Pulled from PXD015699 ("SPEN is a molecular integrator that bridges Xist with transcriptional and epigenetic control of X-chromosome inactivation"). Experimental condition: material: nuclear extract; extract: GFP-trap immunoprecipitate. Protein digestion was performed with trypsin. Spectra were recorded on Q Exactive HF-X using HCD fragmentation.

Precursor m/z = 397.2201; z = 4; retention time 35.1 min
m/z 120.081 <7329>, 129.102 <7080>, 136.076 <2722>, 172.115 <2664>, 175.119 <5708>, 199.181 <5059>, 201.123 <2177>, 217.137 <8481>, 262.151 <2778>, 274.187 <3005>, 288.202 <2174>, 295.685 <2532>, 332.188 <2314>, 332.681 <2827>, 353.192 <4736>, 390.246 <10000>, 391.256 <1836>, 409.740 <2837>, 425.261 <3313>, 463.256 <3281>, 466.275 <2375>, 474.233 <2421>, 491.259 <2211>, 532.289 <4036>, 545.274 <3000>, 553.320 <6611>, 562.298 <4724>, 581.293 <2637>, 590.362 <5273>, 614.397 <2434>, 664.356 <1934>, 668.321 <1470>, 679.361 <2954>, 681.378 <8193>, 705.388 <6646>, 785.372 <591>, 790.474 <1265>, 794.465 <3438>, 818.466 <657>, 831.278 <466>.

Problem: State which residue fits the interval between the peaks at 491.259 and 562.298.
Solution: A gap of 71.039 fits alanine (A), residue mass 71.037.

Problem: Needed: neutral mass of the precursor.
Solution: By the relation M = (m/z − 1.00728) × 4, M is 1584.851 Da.

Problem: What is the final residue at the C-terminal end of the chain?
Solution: Residue: arginine (R).

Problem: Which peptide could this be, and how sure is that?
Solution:
#1 KFTNAVMLQQHIR 99%

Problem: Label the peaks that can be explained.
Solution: 120.081 imm F, 175.119 y1, 288.202 y2, 332.681 y5-NH3 2+, 425.261 y3, 463.256 y7 2+, 474.233 b4-NH3, 491.259 b4, 545.274 b5-NH3, 553.320 y4, 562.298 b5, 664.356 y5-NH3, 681.378 y5, 794.465 y6

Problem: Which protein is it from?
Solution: Sal-like protein 4 (Sall4, Q8BX22), residues 641 to 653.

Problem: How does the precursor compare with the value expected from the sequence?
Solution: Since the calculated m/z is 397.2212, the error works out to -2.9 ppm.